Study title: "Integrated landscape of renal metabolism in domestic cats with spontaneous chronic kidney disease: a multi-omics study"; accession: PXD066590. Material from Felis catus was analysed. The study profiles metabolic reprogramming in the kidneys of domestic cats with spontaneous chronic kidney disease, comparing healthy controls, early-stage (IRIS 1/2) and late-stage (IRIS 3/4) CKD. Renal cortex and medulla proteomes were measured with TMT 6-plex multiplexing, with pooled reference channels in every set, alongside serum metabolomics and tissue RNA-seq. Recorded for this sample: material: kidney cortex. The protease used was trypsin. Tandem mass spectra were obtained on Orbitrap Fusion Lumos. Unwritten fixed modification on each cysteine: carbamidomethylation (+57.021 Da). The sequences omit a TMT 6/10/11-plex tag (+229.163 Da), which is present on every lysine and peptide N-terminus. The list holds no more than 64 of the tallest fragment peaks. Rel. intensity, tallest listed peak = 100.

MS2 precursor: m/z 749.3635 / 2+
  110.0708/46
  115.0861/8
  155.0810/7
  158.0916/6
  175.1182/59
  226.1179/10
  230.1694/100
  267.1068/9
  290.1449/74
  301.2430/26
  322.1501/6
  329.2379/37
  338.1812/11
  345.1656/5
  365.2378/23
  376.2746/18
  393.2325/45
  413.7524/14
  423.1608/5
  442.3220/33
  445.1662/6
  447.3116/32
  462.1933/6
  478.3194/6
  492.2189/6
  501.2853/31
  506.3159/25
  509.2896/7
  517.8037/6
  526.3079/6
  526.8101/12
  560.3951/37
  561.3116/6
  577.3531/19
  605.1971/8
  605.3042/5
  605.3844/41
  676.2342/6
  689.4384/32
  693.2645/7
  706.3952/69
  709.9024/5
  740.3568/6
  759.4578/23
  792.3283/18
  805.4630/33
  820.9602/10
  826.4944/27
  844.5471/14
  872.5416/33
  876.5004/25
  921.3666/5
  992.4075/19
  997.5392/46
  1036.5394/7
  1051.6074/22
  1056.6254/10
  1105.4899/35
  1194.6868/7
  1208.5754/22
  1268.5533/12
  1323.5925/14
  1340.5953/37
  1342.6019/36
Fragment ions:
* 175.12 = y1 +R
* 290.14 = y2 +D
* 462.19 = y4 +GD
* 693.26 = y6 +AC
* 792.33 = y7 +V
* 921.37 = y8 +E
* 992.41 = y9 +A
* 1105.49 = y10 +L
* 393.23 = b1 +Y
* 506.32 = b2 +L
* 577.35 = b3 +A
* 706.40 = b4 +E
* 805.46 = b5 +V
* 876.50 = b6 +A
* 1036.54 = b7 +C
* 1208.58 = b9 +GD
* 158.09 = y1-NH3
* 445.17 = y4-NH3
* 605.20 = y5-NH3
* 676.23 = y6-NH3
* 365.24 = a1
* 478.32 = a2
* 740.36 = parent-H2O(2+)
* 230.17 = intact tag
Candidate sequences:
* YLAEVACGDDR (0.99)
Formula: C60[13C]4H101N16[15N]O22S | Share of listed intensity explained: 46% | Bond coverage: 9 of 10 | From protein: 14-3-3 protein theta (YWHAB, A0ABI7VTP6) | Protein's organism: Felis catus